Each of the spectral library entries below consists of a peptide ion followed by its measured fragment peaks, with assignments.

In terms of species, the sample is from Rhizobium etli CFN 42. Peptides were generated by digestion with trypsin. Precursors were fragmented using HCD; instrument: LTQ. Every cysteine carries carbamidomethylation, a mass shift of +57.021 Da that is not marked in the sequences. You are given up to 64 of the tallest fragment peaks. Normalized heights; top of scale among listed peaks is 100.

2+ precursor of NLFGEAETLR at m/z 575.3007
110.072 = 8
120.082 = 19 Imm-F
129.111 = 17
130.066 = 7
136.077 = 5
143.082 = 6
155.119 = 5
157.062 = 8
157.134 = 6
159.093 = 8
169.134 = 5
175.120 = 33 y1
178.266 = 16
183.114 = 11
183.150 = 6
185.093 = 8
197.129 = 5
200.140 = 68 a2
205.098 = 5
213.088 = 5
228.135 = 19 b2
254.151 = 9
270.125 = 8
274.188 = 5
288.136 = 14
288.204 = 6 y2
298.120 = 16
308.667 = 6
316.098 = 8
316.131 = 13
348.244 = 6
366.654 = 5
375.205 = 12 b3
387.273 = 7
389.253 = 5 y3
429.158 = 6
447.314 = 18
494.584 = 6
517.276 = 8
518.299 = 5 y4
555.204 = 5
558.345 = 6
560.399 = 13
589.333 = 16 y5
591.313 = 12
594.311 = 5
616.327 = 14
617.420 = 30
674.443 = 24
692.847 = 7
701.338 = 6
704.453 = 58
718.371 = 9 y6
741.374 = 13
765.336 = 10
775.398 = 63 y7
817.486 = 7
835.494 = 48
888.574 = 7
904.371 = 8
919.474 = 5
922.467 = 100 y8
1018.622 = 11
1045.536 = 13
Reliability: 99%

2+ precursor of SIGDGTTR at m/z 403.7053
110.072 = 4
128.108 = 3
129.067 = 5
129.103 = 6
129.111 = 5
131.082 = 3 int. GT-CO
136.077 = 2
147.077 = 7
157.062 = 3
157.098 = 2
158.093 = 3 y1-NH3
159.077 = 2 int. GT
169.098 = 5
169.134 = 2
173.129 = 100 a2
175.072 = 3
175.120 = 22 y1
178.259 = 2
178.269 = 2
187.109 = 8
201.124 = 10 b2
215.104 = 7
215.140 = 4
233.133 = 3
243.135 = 2
259.141 = 3 y2-NH3
283.165 = 4
289.164 = 2
290.148 = 2
295.639 = 2
315.180 = 3
335.171 = 2
365.182 = 2
371.698 = 2
379.178 = 3
386.217 = 2
387.200 = 2
390.211 = 2
418.207 = 2
427.207 = 5
429.223 = 10
434.238 = 32 y4
473.250 = 2
493.221 = 8
527.260 = 2
528.292 = 14
546.266 = 5
548.296 = 4
549.265 = 5 y5
562.261 = 2
565.324 = 2
588.277 = 3 y6-H2O
589.260 = 3 y6-NH3
590.271 = 9
592.290 = 8
606.287 = 97 y6
643.319 = 17
651.351 = 2
669.334 = 5
677.340 = 3
692.380 = 2
707.316 = 8
719.313 = 3
806.347 = 16
Reliability: 98%

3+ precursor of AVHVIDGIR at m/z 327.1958
110.072 = 61 Imm-H
112.087 = 6 Imm-R-NH3
115.087 = 5
116.071 = 9
120.081 = 7
129.111 = 2
136.076 = 6
138.067 = 2
143.119 = 34 a2
155.046 = 1
158.093 = 18 y1-NH3
164.119 = 6
166.062 = 16
171.113 = 6 b2
174.993 = 9
175.120 = 65 y1
177.103 = 2
178.261 = 50
178.271 = 7
183.150 = 3
185.166 = 9 int. VI-CO
209.141 = 35 int. VH-CO
211.145 = 3
213.112 = 2
213.136 = 3
213.161 = 1 int. VI
215.115 = 2
220.109 = 13
221.643 = 5
232.141 = 2
237.136 = 59 int. VH
240.135 = 5
246.669 = 18
265.130 = 5
271.178 = 5 y2-NH3
286.141 = 2 int. IDG
288.204 = 15 y2
290.162 = 23 b3-H2O
299.221 = 2
308.173 = 94 b3
308.902 = 3
310.190 = 10
322.225 = 6
332.210 = 5
336.204 = 10 int. VHV
344.979 = 3
345.226 = 100 y3
376.236 = 10
379.247 = 6 a4
396.232 = 5 y7-H2O++
405.237 = 11 y7++
407.241 = 21 b4
421.293 = 6
425.216 = 2
442.243 = 13 y4-H2O
442.280 = 9
445.766 = 2 y8-H2O++
460.253 = 41 y4
465.246 = 3 int. HVID
470.241 = 5
555.324 = 14 y5-H2O
573.338 = 23 y5
654.395 = 11 y6-H2O
672.405 = 23 y6
Reliability: 99%